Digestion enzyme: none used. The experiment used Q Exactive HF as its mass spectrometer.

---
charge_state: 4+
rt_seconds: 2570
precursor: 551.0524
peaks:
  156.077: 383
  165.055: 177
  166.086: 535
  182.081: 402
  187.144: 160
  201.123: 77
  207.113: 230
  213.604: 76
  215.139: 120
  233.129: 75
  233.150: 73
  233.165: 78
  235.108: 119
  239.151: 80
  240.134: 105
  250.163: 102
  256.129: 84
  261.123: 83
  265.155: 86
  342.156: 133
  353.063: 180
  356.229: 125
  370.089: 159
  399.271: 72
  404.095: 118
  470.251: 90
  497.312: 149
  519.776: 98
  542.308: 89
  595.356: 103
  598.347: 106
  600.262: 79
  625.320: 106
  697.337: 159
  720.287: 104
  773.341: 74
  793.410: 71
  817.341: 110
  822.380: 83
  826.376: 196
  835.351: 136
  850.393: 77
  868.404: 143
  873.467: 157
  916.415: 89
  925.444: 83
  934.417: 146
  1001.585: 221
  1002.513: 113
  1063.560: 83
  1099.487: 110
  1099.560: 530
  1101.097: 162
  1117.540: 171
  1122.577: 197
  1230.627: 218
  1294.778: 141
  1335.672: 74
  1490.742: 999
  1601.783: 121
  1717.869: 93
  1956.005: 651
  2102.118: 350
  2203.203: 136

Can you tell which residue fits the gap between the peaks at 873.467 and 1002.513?
For a gap of 129.046, the match is glutamate (E), with residue mass 129.043.

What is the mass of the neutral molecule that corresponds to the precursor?
2200.180 Da, from (m/z − 1.00728) × 4.

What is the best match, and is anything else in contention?
VKQKVQPYLDEFQKKWH 0.99

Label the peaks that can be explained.
y1	156.077
y2	342.156
b3	356.229
y3	470.251
y4	598.347
y6	873.467
y7	1002.513
p 2+	1101.097
y8	1117.540
y9	1230.627
y11	1490.742
y12-NH3	1601.783
y13	1717.869
y15-H2O	1956.005
y16	2102.118

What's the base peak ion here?
The signal at m/z 1490.742 is annotated y11: the last 11 residues (PYLDEFQKKWH), charge 1+.

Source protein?
Apolipoprotein A-I (APOA1, P15497, Bos taurus), residues 116 to 132.

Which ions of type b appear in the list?
b3.

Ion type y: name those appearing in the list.
y1, y2, y3, y4, y6, y7, y8, y9, y11, y13 and y16.